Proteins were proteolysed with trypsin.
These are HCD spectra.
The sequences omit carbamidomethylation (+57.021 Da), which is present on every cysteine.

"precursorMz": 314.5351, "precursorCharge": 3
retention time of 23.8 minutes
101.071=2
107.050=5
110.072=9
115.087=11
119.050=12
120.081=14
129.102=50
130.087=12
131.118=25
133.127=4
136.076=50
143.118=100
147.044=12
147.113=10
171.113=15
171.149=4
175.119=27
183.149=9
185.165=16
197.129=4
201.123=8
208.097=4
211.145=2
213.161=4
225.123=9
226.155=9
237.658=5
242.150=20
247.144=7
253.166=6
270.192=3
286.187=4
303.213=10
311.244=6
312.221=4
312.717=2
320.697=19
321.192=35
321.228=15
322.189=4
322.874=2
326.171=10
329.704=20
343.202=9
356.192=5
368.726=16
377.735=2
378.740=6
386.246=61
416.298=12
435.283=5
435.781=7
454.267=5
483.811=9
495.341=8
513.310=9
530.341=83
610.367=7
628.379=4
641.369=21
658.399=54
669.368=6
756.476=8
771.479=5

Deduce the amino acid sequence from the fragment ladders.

The neutral mass calculated from the precursor m/z 314.5351 and charge 3+ is 940.583 Da.

Stepping through the y ions from the C-terminus, beginning from water plus a proton (19.018):
y1 175.119: +156.101 = R
y2 303.213: +128.094 = K
y3 416.298: +113.085 = L/I
y4 530.341: +114.043 = N
y5 658.399: +128.058 = Q
y6 771.479: +113.080 = L/I
Taking the last y ion from MH+ leaves 170.11 = a gap (could be A + V, or G + L/I, in either order)

Reading, N- to C-terminus: [170.11]LQNLKR (unresolved stretches are given as masses). L = Leu or Ile.

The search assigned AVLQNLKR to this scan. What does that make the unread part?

AV weighs 170.106, for the gap of 170.11.
Calculated mass 940.582 Da; observed 940.583 Da.

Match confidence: 99%
Fragment assignments: imm. Q (101.071); a2+ (143.118); b2+ (171.113); y1+ (175.119); int(VL-CO) (185.165); int(VL) (213.161); int(LQ) (242.150); y2-NH3+ (286.187); y2+ (303.213); y5-NH3++ (321.192); y5++ (329.704); int(LQN) (356.192); y6-NH3++ (377.735); y6++ (386.246); y3+ (416.298); y7++ (435.781); y4-NH3+ (513.310); y4+ (530.341); y5-NH3+ (641.369); y5+ (658.399); y6+ (771.479)